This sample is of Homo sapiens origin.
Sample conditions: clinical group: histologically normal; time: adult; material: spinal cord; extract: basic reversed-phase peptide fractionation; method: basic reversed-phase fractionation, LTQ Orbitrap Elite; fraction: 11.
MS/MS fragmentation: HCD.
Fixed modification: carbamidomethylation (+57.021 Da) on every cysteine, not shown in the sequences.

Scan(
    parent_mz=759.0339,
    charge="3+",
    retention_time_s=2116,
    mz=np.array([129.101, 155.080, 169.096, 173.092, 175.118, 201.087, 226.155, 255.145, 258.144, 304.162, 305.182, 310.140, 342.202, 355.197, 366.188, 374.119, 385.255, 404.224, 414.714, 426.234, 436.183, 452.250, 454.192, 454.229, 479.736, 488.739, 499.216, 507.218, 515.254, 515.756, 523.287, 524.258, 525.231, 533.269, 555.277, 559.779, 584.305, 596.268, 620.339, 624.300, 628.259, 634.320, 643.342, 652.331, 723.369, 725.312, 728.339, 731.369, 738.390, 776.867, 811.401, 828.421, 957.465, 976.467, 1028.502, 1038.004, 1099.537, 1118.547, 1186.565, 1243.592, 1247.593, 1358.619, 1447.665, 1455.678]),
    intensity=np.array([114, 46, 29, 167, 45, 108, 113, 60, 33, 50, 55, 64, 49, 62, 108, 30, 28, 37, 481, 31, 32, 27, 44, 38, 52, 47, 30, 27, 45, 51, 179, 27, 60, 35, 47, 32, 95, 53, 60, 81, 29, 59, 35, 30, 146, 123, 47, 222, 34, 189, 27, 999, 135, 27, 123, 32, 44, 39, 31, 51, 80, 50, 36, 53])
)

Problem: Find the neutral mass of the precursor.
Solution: Result 2274.080 Da; calc: (m/z − 1.00728) × 3.

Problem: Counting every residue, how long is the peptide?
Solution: It has 23 residues.

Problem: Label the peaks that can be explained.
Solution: y1 +R = 175.12, y4 +AAS = 404.22, y5 +E = 533.27, y6 +T = 634.32, y7 +P = 731.37, y7++ = 366.19, y8 +P = 828.42, y8++ = 414.71, y9 +E = 957.47, y10 +A = 1028.50, y11 +A = 1099.54, y12 +S = 1186.57, y13 +G = 1243.59, y14 +N(deam) = 1358.62, y15 +P = 1455.68, y15++ = 728.34, y16++ +P = 776.87, y21++ = 1038.00, b2 +AE = 201.09, b4 +PK = 426.23, b5 +E = 555.28, b6 +P = 652.33, b7 +A = 723.37, b13 = 1247.59, b13++ = 624.30, b15 +AE = 1447.67, y5-H2O = 515.25, y8-NH3 = 811.40, a2 = 173.09, internal-PA = 169.10, internal-PK = 226.16, internal-KE = 258.14, internal-PPN(deam) = 310.14, internal-EPK = 355.20, internal-PKEP = 452.25, internal-PPN(deam)GS = 454.19, internal-PN(deam)GSAA = 499.22, internal-PKEPA = 523.29, internal-PPN(deam)GSA = 525.23, internal-PKEPAP = 620.34

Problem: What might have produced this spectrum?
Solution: AEPKEPAPPN(deam)GSAAEPPTEAASR, probability 0.99